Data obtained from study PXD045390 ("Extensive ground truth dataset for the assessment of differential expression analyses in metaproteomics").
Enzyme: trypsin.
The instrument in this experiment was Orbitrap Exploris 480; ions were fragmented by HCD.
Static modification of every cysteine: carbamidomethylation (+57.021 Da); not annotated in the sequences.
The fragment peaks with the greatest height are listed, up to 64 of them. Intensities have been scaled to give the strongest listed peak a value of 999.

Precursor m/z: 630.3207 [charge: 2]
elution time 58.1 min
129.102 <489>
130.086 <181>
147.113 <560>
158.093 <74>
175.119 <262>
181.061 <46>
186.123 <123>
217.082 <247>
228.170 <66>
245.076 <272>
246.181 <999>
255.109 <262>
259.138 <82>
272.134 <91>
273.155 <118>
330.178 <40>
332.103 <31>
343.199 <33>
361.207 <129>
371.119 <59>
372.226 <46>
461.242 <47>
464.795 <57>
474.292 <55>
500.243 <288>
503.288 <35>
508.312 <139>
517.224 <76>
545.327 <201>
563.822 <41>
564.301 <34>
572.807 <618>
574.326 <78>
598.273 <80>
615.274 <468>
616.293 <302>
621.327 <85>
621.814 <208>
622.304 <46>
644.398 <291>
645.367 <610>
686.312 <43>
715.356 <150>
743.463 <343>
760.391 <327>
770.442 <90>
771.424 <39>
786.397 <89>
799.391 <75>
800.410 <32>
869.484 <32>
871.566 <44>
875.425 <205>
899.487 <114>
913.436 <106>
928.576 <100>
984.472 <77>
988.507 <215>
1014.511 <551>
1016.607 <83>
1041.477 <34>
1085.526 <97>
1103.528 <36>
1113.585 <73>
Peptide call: DRIDDALNATR, firm
PTMs: none
Chemical formula: C50H86N18O20
Calculated monoisotopic mass: 1258.6266 Da
Share of listed intensity explained: 39%
Bond coverage: 10 of 10
Residues whose order the peaks leave open: none
Fragment ions:
- y1-NH3, 158.09
- y1, 175.12
- b2-NH3, 255.11
- y2-NH3, 259.14
- b2, 272.13
- y3-NH3, 330.18
- y4, 461.24
- b4, 500.24
- y10-NH3^2, 564.30
- y10^2, 572.81
- y5, 574.33
- b5, 615.27
- prec-NH3^2, 621.81
- y6, 645.37
- b6, 686.31
- y7, 760.39
- b7, 799.39
- y8, 875.43
- b8, 913.44
- b9, 984.47
- y9, 988.51
- b10, 1085.53
Probably mixed in: DESGKVVALDVK (2+), giving y1 147.11, b2 245.08, y2 246.18, y3 361.21, y4 474.29, b5 517.22, y5 545.33, b6 616.29, y6 644.40, b7 715.36, y7 743.46, b8 786.40, b9 899.49, y9 928.58, b10 1014.51